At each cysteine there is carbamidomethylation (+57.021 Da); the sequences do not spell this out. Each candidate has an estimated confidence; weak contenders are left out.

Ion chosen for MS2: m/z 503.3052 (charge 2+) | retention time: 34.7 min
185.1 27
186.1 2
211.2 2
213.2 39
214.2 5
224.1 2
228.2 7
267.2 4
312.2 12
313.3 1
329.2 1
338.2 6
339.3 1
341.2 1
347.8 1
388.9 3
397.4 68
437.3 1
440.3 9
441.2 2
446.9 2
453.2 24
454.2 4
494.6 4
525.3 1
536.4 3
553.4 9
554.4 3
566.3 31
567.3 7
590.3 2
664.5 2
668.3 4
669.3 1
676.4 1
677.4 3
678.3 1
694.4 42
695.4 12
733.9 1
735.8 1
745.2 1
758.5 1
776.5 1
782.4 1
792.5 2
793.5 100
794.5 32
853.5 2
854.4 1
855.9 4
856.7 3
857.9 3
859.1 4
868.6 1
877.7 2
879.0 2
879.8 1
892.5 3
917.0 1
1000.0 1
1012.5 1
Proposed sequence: LVVQIDNAK(+6.02) - very strong
Modifications: a heavy SILAC label on K9 | Formula: C38[13C]6H78N12O14 | Share of listed intensity explained: 85% | Measured neutral mass: 1004.596 Da
Peak labels:
ion	m/z
a2	185.1
b2	213.2
b3	312.2
y3	338.2
y7++	397.4
b4	440.3
b4 13C	441.2
y8++	446.9
y4	453.2
y4 13C	454.2
b5-NH3	536.4
b5	553.4
b5 13C	554.4
y5	566.3
y5 13C	567.3
b6	668.3
b6 13C	669.3
y6-NH3	677.4
y6-NH3 13C	678.3
y6	694.4
y6 13C	695.4
y7	793.5
y7 13C	794.5
y8	892.5

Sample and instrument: The sample was sourced from Mus musculus. Sample details: treatment: pulsed SILAC heavy lysine diet. Protease for the digest: trypsin. Method used for fragmentation: CID. Fragment m/z values are accurate only to about 0.5.